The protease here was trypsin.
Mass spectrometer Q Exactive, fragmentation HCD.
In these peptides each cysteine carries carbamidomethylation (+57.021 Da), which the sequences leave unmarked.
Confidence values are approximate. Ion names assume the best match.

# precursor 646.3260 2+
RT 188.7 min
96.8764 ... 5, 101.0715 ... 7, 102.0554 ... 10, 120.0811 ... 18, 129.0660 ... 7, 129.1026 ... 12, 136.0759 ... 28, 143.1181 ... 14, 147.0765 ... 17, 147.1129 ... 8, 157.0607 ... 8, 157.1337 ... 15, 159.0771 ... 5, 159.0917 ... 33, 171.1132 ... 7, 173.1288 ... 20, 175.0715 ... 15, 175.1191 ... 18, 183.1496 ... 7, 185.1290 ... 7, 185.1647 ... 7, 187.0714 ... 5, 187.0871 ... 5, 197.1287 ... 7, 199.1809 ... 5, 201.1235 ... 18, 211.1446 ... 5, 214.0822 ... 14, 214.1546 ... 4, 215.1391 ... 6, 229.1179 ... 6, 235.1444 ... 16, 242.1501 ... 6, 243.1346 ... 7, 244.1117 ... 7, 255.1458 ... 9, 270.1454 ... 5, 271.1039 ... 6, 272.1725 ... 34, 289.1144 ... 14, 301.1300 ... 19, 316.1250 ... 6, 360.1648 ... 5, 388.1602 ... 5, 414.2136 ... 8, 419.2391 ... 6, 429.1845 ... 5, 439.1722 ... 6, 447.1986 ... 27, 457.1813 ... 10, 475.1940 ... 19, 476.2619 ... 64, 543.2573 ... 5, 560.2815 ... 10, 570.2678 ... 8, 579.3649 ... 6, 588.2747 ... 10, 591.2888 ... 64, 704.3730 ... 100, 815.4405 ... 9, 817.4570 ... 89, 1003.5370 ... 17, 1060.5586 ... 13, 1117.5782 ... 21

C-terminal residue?
Arginine, written R.

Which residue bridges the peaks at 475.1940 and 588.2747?
The distance between the peaks is 113.0807, which fits the residue mass of leucine or isoleucine (L/I), 113.0841.

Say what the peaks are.
y1 = 175.12; y2 = 272.17; y3 = 419.24; y4 = 476.26; y5 = 591.29; y6 = 704.37; y7 = 817.46; y8 = 1003.54; y9 = 1060.56; y10 = 1117.58; b2 = 175.07; b4 = 289.11; b5 = 475.19; b6 = 588.27; y2-NH3 = 255.15; b2-H2O = 157.06; b3-H2O = 214.08; b4-H2O = 271.10; b5-H2O = 457.18; b6-H2O = 570.27; a2 = 147.08; a5 = 447.20; a6 = 560.28; internal LD-CO = 201.12; internal LD = 229.12; internal GGW = 301.13; internal SGGW = 388.16; internal GGWL = 414.21; Imm-F = 120.08; Imm-W = 159.09

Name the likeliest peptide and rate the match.
  SSGGWLLDGFPR (confidence 0.99)